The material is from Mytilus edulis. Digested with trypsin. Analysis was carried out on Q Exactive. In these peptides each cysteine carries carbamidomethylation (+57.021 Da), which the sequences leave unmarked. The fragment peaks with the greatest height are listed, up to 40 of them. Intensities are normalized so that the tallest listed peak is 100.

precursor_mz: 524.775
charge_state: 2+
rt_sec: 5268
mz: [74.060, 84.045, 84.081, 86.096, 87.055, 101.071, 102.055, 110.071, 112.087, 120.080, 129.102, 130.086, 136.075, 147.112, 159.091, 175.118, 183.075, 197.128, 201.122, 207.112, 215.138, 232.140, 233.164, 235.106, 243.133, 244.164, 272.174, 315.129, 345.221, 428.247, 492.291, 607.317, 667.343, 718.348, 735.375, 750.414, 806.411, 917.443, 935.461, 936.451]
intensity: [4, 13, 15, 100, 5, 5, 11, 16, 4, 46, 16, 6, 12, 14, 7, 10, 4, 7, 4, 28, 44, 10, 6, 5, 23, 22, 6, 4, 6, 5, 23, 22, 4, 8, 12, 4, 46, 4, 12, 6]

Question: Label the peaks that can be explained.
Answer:
84.05: Imm-E-H2O
86.10: Imm-L/I
87.06: Imm-N
102.06: a1
112.09: Imm-R-NH3
120.08: Imm-F
175.12: y1
215.14: a2
232.14: y2
243.13: b2
315.13: int(ANE)
345.22: y3
492.29: y4
718.35: y6-NH3
735.38: y6
806.41: y7

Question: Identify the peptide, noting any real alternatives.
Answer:
1) EIANEFLGR | highly likely, 95%

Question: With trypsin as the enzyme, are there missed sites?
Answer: The peptide contains none.

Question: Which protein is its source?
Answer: DDE Tnp4 domain-containing protein (MEDL_43410, A0A8S3TJR8), residues 171 to 179; the same sequence is also encoded elsewhere (other genes: 2).

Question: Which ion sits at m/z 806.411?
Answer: The signal at m/z 806.411 corresponds to y7, namely the last 7 residues (ANEFLGR), charge 1+.

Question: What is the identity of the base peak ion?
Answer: The signal at m/z 86.096 is annotated Imm-L/I: the immonium ion of leucine or isoleucine.